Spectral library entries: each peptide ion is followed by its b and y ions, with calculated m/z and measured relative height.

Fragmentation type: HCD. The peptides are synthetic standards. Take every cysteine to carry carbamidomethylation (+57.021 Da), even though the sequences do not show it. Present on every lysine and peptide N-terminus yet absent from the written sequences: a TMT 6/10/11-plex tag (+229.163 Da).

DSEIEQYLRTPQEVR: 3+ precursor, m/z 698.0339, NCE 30
175.119 41 y1+
274.187 100 y2+
314.674 3 y5++
345.197 17 b1+
365.198 2 y6++
403.230 2 y3+
432.229 2 b2+
443.249 1 y7++
499.791 2 y8++
531.289 1 y4+
561.272 19 b3+
581.322 2 y9++
628.341 17 y5+
645.352 38 y10++
674.356 21 b4+
682.356 15 b9++
709.873 2 y11++
729.389 13 y6+
732.880 11 b10++
766.415 9 y12++
803.398 21 b5+
830.936 2 y13++
845.436 14 b12++
874.452 16 y14++
909.957 80 b13++
931.457 10 b6+
959.491 15 b14++
1094.520 3 b7+
1207.604 1 b8+

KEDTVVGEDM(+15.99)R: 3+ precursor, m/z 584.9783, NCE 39
175.119 10 y1+
294.218 3 b1++
322.154 40 y2+
358.739 9 b2++
416.252 88 b3++
437.181 1 y3+
466.776 23 b4++
516.310 40 b5++
565.845 36 b6++
594.355 13 b7++
623.245 2 y5+
658.877 17 b8++
716.390 100 b9++
722.314 1 y6+
789.908 1 b10++
831.498 2 b3+
922.430 2 y8+
932.545 1 b4+
1031.614 2 b5+

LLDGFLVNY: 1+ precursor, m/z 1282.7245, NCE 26
343.254 8 b1+
456.338 22 b2+
571.365 100 b3+
628.387 6 b4+
775.455 12 b5+
827.393 2 y7+
888.539 26 b6+
940.477 7 y8+
987.608 40 b7+
1101.651 20 b8+

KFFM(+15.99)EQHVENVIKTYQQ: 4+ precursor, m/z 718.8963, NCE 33
147.076 27 y1+
275.135 13 y2+
294.218 4 b1++
367.752 2 b2++
438.198 4 y3+
441.286 4 b3++
474.925 54 b7+++
507.948 25 b8+++
514.804 3 b4++
529.961 13 y11+++
539.246 4 y4+
550.962 55 b9+++
579.325 20 b5++
587.428 4 b1+
588.976 100 b10+++
611.853 14 y8++
621.999 46 b11+++
643.354 52 b6++
659.694 4 b12+++
711.884 46 b7++
761.418 13 b8++
778.780 20 b13+++
794.438 4 y11++
812.462 9 b14+++
825.939 6 b9++
866.817 8 b15+++
882.961 11 b10++
896.504 36 y5+
909.503 5 b16+++
932.495 7 b11++
1009.588 24 y6+
1108.656 4 y7+
1222.699 8 y8+
1351.742 6 y9+
1450.810 2 y10+